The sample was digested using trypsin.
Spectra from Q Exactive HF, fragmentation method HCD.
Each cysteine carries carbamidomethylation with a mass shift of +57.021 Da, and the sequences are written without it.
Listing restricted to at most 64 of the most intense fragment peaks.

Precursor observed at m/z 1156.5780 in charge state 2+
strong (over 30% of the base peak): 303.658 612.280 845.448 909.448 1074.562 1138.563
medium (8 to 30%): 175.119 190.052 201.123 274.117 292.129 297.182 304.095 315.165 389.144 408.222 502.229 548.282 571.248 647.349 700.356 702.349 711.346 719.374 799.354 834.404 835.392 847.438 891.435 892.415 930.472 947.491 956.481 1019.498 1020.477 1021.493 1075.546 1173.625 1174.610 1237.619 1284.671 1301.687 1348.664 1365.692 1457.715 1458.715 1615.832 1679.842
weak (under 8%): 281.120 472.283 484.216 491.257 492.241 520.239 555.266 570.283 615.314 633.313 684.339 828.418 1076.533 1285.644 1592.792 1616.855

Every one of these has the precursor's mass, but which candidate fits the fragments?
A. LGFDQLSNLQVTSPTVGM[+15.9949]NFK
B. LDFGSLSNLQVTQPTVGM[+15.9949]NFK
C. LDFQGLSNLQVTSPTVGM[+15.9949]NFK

The answer is B. The number of matched b and y ions is 6 for A, 16 for B and 6 for C.

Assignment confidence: confident, 99%
Annotation: y3 408.22; y4 555.27; y5 612.28; y6 711.35; y8 909.45; y10 1138.56; y11 1237.62; y12 1365.69; y14 1592.79; y15 1679.84; b5 520.24; b6 633.31; b8 834.40; b9 947.49; b10 1075.55; b11 1174.61; y4-CH4SO 491.26; y5-CH4SO 548.28; y6-CH4SO 647.35; y8-CH4SO 845.45; y8-H2O 891.44; y8-NH3 892.42; y9-H2O 1019.50; y9-NH3 1020.48; y10-CH4SO 1074.56; y11-CH4SO 1173.63; y12-CH4SO 1301.69; y12-NH3 1348.66; b5-H2O 502.23; b6-H2O 615.31; b7-H2O 702.35; b9-NH3 930.47; a2 201.12; int FGS-H2O 274.12; int FGS 292.13; int LSN 315.17